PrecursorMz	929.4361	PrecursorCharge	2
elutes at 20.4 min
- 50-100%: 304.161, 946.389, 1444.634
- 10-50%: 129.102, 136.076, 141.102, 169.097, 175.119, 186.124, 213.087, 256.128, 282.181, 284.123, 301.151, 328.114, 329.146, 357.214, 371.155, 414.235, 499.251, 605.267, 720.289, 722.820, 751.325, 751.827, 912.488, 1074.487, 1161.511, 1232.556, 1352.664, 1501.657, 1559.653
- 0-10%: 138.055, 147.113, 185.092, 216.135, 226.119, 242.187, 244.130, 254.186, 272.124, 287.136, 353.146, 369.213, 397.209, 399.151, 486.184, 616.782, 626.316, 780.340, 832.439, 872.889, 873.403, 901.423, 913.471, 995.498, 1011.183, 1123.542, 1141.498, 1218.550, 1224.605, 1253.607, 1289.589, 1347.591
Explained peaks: y2 = 304.161 | y7 = 946.389 | y12 = 1444.634 | b3 = 414.235 | y1 = 175.119 | y4 = 605.267 | y12(2+) = 722.820 | y10 = 1232.556 | b2-17 = 282.181 | y13 = 1559.653 | internal K(+57.02)D = 301.151 | b8 = 912.488 | internal PDA = 284.123 | y9 = 1161.511 | internal DP = 213.087 | y5 = 720.289 | internal DPD = 328.114 | internal PDASK = 499.251 | internal PDAS = 371.155 | y8 = 1074.487 | internal DP-28 = 185.092 | y14(2+) = 872.889 | internal DPDA = 399.151 | y13(2+) = 780.340 | y11 = 1347.591 | internal SK = 216.135 | y10(2+) = 616.782 | b11 = 1253.607 | y2-17 = 287.136 | b3-17 = 397.209 | b5 = 626.316
Best candidate: IK(+57.02)DPDASKPEDWDER
Conf.: 35%
Alternatives: (+57.02)-IKDPDASKPEDWDER, 35%

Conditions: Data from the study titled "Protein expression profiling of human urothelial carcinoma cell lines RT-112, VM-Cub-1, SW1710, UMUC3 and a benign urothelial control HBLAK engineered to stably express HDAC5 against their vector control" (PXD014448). The material is from Homo sapiens. Recorded for this sample: strain: HBLAK; material: cultured cells; genotype: empty vector control; health: benign urothelial; medium: CnT-Prime epithelial culture medium. For digestion, trypsin was used. These are HCD spectra acquired on Q Exactive.